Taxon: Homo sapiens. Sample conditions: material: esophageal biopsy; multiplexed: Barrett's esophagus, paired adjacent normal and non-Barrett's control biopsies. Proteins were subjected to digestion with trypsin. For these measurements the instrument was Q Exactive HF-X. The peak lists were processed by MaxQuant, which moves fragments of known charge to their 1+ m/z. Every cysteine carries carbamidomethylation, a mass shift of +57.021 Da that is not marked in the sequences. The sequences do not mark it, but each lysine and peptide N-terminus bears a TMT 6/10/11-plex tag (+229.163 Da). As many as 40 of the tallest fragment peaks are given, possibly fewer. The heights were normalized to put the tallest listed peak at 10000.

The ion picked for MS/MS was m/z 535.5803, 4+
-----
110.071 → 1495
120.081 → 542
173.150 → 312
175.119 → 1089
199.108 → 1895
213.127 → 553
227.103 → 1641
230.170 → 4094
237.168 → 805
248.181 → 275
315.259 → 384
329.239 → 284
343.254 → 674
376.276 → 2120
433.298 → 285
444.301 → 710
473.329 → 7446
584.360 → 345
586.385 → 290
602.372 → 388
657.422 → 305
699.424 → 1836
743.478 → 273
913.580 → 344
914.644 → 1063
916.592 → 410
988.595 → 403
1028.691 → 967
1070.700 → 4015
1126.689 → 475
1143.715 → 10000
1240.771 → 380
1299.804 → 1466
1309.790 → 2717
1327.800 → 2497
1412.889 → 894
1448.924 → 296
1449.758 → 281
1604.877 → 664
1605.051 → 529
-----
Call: ITIKNDPSLPEPK
Match probability: 0.99
PTMs: only the fixed ones
Theoretical neutral mass: 2138.2919 Da
Precursor mass error: +0.1 ppm
Bond coverage: 11 of 12
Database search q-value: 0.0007
Source protein: Asparagine--tRNA ligase, cytoplasmic (NARS1, O43776)
Protein positions: 101-113
Taxon: Homo sapiens
Measured neutral mass: 2138.292 Da
Order not shown by the fragments: I3-K4
Fragment ions:
376.276 y1
473.329 y2
237.168 y2++
602.372 y3
699.424 y4
343.254 b1
444.301 b2
914.644 b4
1028.691 b5
1143.715 b6
1240.771 b7
1327.800 b8
584.360 y3-H2O
1126.689 b6-NH3
1309.790 b8-H2O
315.259 a1
1299.804 a8
199.108 internal PE-CO
227.103 internal PE
230.170 tag ion